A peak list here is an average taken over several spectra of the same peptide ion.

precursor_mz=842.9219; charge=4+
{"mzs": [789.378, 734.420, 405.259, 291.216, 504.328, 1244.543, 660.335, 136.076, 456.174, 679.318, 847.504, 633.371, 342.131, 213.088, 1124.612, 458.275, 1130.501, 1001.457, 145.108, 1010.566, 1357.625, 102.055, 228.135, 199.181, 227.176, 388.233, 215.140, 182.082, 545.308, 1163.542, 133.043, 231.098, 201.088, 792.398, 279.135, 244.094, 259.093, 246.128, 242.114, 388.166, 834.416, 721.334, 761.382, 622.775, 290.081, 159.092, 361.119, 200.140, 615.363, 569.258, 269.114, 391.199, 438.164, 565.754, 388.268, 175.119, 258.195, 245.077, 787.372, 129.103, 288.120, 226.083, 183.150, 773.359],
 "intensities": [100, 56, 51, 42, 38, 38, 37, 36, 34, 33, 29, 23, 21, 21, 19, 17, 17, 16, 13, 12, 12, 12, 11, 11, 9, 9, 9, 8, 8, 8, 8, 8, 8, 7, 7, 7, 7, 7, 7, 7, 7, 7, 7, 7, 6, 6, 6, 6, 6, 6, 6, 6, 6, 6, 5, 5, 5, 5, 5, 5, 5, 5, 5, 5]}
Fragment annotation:
y_1 +K[iTRAQ4plex] 291.216
y_2 +N 405.259
y_3 +V 504.328
y_4 +E 633.371
y_5 +T 734.420
y_6 +L 847.504
y_7 +Y 1010.566
y_8 +N 1124.612
b_1 +[iTRAQ4plex]-I 258.195
b_3 +AE 458.275
b_4 +S 545.308
b_5 +D 660.335
b_6 +E 789.378
b_8 +PD 1001.457
b_9 +E 1130.501
b_10 +N 1244.543
b_11 +I 1357.625
y_2-NH3 388.233
y_4-H2O 615.363
y_13-NH3++ 834.416
a_6 761.382
internal IL-CO 199.181
internal NI-CO 200.140
internal AE 201.088
internal PD 213.088
internal IT 215.140
internal EN-H2O 226.083
internal IL 227.176
internal NI 228.135
internal TE 231.098
internal EN 244.094
internal DE 245.077
internal AES 288.120
internal EC[Carbamidomethyl] 290.081
internal DEP 342.131
internal AEC[Carbamidomethyl] 361.119
internal C[Carbamidomethyl]IN 388.166
internal INY 391.199
internal PDEN 456.174
internal PDENI 569.258
immonium E 102.055
immonium C(cam) 133.043
immonium Y 136.076
tag ion 145.108
Best match: [iTRAQ4plex]-IAESDEPDENILITSAEC[Carbamidomethyl]INYLTEVNK[iTRAQ4plex]
Confidence: secure
Other candidates: none found
Molecular formula: C139[13C]6H234N34[15N]2O53S

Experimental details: Source organism: Plasmodium falciparum. Fragmentation mode: HCD.